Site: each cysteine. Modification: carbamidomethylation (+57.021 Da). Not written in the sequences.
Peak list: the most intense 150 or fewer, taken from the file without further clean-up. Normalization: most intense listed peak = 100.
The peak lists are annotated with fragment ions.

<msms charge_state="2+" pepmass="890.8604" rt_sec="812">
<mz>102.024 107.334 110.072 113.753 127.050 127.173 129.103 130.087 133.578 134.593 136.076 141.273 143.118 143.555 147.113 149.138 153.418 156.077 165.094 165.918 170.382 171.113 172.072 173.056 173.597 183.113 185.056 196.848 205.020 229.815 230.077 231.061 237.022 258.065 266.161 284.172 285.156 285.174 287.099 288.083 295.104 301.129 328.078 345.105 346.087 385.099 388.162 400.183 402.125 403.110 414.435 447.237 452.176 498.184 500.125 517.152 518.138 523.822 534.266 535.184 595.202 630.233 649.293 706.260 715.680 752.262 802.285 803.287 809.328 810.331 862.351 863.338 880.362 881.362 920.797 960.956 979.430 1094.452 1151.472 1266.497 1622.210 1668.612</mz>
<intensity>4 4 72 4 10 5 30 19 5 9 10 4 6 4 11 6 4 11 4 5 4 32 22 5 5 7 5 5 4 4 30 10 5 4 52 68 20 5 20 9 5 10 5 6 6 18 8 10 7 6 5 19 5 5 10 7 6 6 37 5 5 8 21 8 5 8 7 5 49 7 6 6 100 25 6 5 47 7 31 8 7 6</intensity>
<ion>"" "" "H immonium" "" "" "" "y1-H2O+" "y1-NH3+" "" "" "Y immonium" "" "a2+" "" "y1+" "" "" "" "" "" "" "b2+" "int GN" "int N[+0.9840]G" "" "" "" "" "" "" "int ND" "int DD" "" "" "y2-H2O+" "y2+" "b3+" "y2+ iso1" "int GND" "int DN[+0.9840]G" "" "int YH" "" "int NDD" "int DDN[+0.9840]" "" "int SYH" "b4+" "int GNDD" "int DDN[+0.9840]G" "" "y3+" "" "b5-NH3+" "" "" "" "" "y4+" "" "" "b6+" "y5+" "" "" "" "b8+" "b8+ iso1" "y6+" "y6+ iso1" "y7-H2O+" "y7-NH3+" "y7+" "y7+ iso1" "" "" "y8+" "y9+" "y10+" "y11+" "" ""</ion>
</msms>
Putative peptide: IGNDDN[+0.9840]GDVACDSYHK [high]
Modified residues: deamidation on N6
Mass error: +3.2 ppm
Bond coverage: 14 of 15
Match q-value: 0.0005
Species: Mus musculus
Order not fixed by the main ion series: I1-G2

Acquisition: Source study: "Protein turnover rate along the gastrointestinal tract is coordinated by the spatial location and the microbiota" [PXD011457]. This sample is of Mus musculus origin. The sample: fraction: SAX fraction pH 3. The protease here was trypsin. Ions fragmented via HCD.